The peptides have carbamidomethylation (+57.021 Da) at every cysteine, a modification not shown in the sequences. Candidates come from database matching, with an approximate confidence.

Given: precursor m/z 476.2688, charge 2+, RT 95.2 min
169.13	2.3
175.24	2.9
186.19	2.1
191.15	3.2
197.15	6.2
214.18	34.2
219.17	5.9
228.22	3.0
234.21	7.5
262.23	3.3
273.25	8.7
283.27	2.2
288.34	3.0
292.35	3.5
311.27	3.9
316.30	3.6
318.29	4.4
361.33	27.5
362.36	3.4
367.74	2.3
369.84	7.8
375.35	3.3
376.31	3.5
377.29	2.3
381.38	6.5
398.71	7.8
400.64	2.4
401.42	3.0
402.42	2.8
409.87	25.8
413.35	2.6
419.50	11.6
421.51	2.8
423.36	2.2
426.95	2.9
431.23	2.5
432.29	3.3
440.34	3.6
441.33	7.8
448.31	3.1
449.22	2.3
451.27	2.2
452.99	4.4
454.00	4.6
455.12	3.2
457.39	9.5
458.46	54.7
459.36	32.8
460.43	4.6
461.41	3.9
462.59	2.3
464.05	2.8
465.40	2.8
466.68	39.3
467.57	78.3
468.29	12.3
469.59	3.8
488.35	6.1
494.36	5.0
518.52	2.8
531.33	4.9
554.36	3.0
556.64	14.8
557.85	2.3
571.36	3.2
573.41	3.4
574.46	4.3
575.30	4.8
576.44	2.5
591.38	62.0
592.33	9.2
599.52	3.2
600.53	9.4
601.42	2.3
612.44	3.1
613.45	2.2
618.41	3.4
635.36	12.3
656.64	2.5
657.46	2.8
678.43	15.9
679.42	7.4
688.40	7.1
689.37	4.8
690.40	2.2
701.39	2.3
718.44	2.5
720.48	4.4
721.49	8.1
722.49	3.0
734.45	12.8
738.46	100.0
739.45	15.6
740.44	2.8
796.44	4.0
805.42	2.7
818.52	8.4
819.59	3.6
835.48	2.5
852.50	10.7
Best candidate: VNFPIFSK (near certain, 99%)
Share of listed intensity explained: 50%; Backbone bonds with an ion: 7 of 7; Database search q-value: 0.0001; Neutral mass: 950.523 Da; Order not fixed by the main ion series: none
Explained peaks:
  738.46 y6
  467.57 precursor-H2O^2
  591.38 y5
  458.46 b4
  214.18 b2
  361.33 b3
  739.45 y6 isotope
  852.50 y7
  592.33 y5 isotope
  721.49 y6-NH3
  234.21 y2
  197.15 b2-NH3
  494.36 y4
  720.48 y6-H2O
  362.36 b3 isotope
  573.41 y5-H2O
  571.36 b5
  554.36 b5-NH3
  722.49 y6-NH3 isotope
  805.42 b7
  835.48 y7-NH3
  718.44 b6
  701.39 b6-NH3
  186.19 a2

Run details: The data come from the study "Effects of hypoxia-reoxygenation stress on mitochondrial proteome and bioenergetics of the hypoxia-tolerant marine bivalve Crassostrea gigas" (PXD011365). In terms of species, the sample is from Magallana gigas. Recorded for this sample: material: gill mitochondria; extract: phosphoprotein-enriched mitochondrial proteins. The proteins had been digested by trypsin. Fragmentation mode: CID. Fragment tolerance: 0.5 m/z.